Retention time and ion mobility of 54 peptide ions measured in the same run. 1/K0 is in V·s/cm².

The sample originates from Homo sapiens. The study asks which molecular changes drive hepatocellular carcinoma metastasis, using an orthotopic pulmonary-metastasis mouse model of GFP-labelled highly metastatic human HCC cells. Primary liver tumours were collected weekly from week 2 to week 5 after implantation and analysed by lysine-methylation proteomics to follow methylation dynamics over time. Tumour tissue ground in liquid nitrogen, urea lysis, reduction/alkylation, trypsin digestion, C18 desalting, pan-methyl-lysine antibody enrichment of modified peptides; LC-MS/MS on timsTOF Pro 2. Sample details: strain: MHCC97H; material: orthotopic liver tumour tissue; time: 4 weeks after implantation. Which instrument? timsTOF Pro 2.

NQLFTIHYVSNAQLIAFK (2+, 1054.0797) RT 50.9 min; 1/K0 = 1.269
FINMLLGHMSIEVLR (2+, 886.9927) RT 55.3 min; 1/K0 = 1.228
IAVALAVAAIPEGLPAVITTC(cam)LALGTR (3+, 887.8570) RT 59.0 min; 1/K0 = 1.147
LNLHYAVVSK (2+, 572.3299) RT 25.4 min; 1/K0 = 0.911
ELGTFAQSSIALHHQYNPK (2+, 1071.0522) RT 29.0 min; 1/K0 = 1.264
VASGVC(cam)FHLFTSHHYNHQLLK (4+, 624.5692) RT 30.8 min; 1/K0 = 0.870
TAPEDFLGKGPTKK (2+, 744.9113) RT 21.2 min; 1/K0 = 1.029
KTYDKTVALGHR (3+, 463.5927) RT 9.5 min; 1/K0 = 0.789
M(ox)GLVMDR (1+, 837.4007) RT 20.1 min; 1/K0 = 1.320
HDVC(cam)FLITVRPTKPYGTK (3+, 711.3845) RT 32.8 min; 1/K0 = 0.896
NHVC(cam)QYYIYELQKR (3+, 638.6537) RT 27.7 min; 1/K0 = 0.876
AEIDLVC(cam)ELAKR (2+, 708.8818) RT 38.5 min; 1/K0 = 1.008
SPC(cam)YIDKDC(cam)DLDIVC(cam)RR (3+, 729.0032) RT 29.7 min; 1/K0 = 0.902
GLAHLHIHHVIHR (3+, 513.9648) RT 10.5 min; 1/K0 = 0.801
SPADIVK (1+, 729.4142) RT 14.4 min; 1/K0 = 1.235
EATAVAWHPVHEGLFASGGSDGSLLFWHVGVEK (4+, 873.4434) RT 51.7 min; 1/K0 = 1.119
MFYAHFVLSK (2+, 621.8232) RT 38.4 min; 1/K0 = 0.951
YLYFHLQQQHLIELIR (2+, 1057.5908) RT 49.5 min; 1/K0 = 1.255
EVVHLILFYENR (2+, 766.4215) RT 48.2 min; 1/K0 = 1.036
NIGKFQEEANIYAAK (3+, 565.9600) RT 35.6 min; 1/K0 = 0.827
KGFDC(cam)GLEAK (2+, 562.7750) RT 15.0 min; 1/K0 = 0.911
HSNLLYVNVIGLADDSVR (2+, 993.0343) RT 51.5 min; 1/K0 = 1.214
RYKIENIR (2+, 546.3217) RT 11.8 min; 1/K0 = 0.892
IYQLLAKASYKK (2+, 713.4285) RT 24.3 min; 1/K0 = 1.030
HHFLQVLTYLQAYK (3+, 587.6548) RT 48.7 min; 1/K0 = 0.879
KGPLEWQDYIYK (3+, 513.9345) RT 41.7 min; 1/K0 = 0.774
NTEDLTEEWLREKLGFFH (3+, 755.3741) RT 53.6 min; 1/K0 = 0.951
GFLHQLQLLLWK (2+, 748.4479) RT 57.6 min; 1/K0 = 1.059
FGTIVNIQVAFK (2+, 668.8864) RT 51.2 min; 1/K0 = 0.982
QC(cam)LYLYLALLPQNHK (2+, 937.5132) RT 53.6 min; 1/K0 = 1.211
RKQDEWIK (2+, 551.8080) RT 10.2 min; 1/K0 = 0.899
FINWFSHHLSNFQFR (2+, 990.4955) RT 48.6 min; 1/K0 = 1.226
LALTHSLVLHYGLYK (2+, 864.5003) RT 39.7 min; 1/K0 = 1.158
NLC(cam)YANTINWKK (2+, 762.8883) RT 30.4 min; 1/K0 = 1.061
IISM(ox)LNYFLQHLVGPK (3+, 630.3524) RT 57.5 min; 1/K0 = 0.886
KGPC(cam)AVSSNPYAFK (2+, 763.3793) RT 20.8 min; 1/K0 = 1.029
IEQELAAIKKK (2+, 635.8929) RT 15.5 min; 1/K0 = 0.972
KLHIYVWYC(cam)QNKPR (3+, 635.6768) RT 26.9 min; 1/K0 = 0.929
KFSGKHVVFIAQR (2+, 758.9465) RT 15.9 min; 1/K0 = 1.055
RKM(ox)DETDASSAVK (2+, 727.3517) RT 8.0 min; 1/K0 = 0.979
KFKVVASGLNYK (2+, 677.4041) RT 21.4 min; 1/K0 = 0.983
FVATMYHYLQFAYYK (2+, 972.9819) RT 50.4 min; 1/K0 = 1.229
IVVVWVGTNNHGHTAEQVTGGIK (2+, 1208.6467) RT 33.8 min; 1/K0 = 1.312
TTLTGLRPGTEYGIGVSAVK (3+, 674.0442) RT 37.0 min; 1/K0 = 0.961
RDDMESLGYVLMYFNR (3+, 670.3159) RT 58.0 min; 1/K0 = 0.960
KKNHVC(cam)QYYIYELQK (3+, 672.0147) RT 22.8 min; 1/K0 = 0.877
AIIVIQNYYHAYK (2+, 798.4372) RT 37.8 min; 1/K0 = 1.108
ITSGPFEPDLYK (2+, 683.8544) RT 37.4 min; 1/K0 = 0.990
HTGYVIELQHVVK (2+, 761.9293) RT 29.1 min; 1/K0 = 1.074
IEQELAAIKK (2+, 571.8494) RT 19.6 min; 1/K0 = 0.911
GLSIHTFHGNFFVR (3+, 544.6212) RT 38.0 min; 1/K0 = 0.843
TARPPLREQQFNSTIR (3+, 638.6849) RT 19.2 min; 1/K0 = 0.877
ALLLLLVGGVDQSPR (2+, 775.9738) RT 58.0 min; 1/K0 = 1.157
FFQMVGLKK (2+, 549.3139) RT 35.5 min; 1/K0 = 0.903